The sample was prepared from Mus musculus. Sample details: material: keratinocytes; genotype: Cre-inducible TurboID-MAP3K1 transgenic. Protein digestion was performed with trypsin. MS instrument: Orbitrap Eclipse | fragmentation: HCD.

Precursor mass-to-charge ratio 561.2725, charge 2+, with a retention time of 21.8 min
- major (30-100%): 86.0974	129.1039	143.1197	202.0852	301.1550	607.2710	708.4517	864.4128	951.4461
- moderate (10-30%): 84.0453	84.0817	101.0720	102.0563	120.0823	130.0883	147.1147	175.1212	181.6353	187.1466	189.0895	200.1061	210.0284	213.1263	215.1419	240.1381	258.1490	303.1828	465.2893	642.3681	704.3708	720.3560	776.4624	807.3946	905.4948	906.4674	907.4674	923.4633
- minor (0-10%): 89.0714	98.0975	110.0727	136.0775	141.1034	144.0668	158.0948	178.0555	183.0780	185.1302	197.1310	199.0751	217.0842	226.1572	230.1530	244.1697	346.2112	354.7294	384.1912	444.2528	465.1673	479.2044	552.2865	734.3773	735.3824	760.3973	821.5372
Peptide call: (cam)-LSGSLGAGSC(cam)R
Match probability: 0.80
Observed mass: 1120.530 Da
Explained peaks:
86.0974 imm. L/I
143.1197 a(1)
158.0948 y(1)-NH3
175.1212 y(1)
230.1530 a(2)
240.1381 b(2)-H2O
258.1490 b(2)
384.1912 b(4)-H2O
607.2710 y(6)
720.3560 y(7)
807.3946 y(8)
864.4128 y(9)
951.4461 y(10)